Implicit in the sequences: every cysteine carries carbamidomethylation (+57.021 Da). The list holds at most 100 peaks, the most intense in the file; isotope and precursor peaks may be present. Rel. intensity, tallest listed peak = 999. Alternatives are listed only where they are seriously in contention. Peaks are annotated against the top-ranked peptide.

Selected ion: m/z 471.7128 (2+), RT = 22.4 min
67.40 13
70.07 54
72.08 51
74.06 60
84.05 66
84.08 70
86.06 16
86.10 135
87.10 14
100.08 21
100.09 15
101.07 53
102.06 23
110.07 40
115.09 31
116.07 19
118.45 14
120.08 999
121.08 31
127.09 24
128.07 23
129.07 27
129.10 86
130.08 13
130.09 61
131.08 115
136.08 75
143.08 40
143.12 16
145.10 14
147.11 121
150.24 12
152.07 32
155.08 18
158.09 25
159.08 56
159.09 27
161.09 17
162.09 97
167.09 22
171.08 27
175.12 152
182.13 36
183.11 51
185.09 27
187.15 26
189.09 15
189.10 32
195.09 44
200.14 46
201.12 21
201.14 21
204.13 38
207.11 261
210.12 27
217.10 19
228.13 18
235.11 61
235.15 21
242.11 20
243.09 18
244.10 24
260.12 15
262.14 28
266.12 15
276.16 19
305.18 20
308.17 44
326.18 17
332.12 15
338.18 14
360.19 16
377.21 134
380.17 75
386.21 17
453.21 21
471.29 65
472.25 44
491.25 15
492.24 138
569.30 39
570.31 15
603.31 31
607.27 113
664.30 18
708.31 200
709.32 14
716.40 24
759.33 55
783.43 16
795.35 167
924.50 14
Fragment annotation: {"175.12": "y1 +R", "276.16": "y2 +T", "377.21": "y3 +T", "492.24": "y4 +D", "607.27": "y5 +D", "708.31": "y6 +T", "795.35": "y7 +S", "235.11": "b2 +FS", "158.09": "y1-NH3", "360.19": "y3-NH3", "217.10": "b2-H2O", "207.11": "a2", "161.09": "int. ST-CO", "171.08": "int. ST-H2O", "189.09": "int. ST", "74.06": "imm(T)", "120.08": "imm(F)", "121.08": "imm(F)+i", "709.32": "y6+i"}
Putative IDs: {"FSTDDTTR": "99%"}
Formula: C38H59N11O17 | Explained intensity: 49% | Bonds covered: 7 of 7 | Taxon: Caenorhabditis elegans | Observed mass: 941.411 Da | Order not shown by the fragments: none

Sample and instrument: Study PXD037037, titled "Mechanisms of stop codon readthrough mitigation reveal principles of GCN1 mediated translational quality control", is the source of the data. Species in the dataset: Caenorhabditis elegans and Homo sapiens. Enzyme used for proteolysis: trypsin. MS instrument: Q Exactive HF | fragmentation: HCD.